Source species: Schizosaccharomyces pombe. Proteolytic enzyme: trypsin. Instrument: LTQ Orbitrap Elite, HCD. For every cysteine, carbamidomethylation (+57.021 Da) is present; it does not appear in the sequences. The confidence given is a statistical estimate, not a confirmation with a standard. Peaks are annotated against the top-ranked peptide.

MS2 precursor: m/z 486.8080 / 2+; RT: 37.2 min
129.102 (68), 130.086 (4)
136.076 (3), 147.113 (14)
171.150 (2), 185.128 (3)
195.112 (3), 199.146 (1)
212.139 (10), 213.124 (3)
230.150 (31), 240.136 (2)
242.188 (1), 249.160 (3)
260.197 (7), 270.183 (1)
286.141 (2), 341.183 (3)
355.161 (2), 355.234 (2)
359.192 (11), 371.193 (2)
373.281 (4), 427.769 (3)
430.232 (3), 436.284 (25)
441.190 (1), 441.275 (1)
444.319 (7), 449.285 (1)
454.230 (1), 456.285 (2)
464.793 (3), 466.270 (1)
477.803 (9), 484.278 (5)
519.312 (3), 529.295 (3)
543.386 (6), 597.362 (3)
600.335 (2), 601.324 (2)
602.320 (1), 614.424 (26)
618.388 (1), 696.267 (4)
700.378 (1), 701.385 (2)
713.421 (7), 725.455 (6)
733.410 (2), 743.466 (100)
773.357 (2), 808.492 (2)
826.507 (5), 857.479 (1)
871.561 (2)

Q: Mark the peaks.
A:
mz,ion
147.113,y1
260.197,y2
373.281,y3
444.319,y4
543.386,y5
614.424,y6
743.466,y7
871.561,y8
436.284,y8 2+
230.150,b2
359.192,b3
430.232,b4
529.295,b5
600.335,b6
713.421,b7
826.507,b8
129.102,y1-H2O
130.086,y1-NH3
242.188,y2-H2O
725.455,y7-H2O
427.769,y8-NH3 2+
212.139,b2-H2O
213.124,b2-NH3
341.183,b3-H2O
808.492,b8-H2O
477.803,prec-H2O 2+
185.128,AL internal
355.234,AVAL internal
371.193,EAVA internal

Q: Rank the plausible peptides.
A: TKEAVALLK
Posterior probability: 99%

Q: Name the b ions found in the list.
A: b2, b3, b4, b5, b6, b7 and b8.

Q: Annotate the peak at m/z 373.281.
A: m/z 373.281 = y3; the last 3 residues (LLK), charge 1+.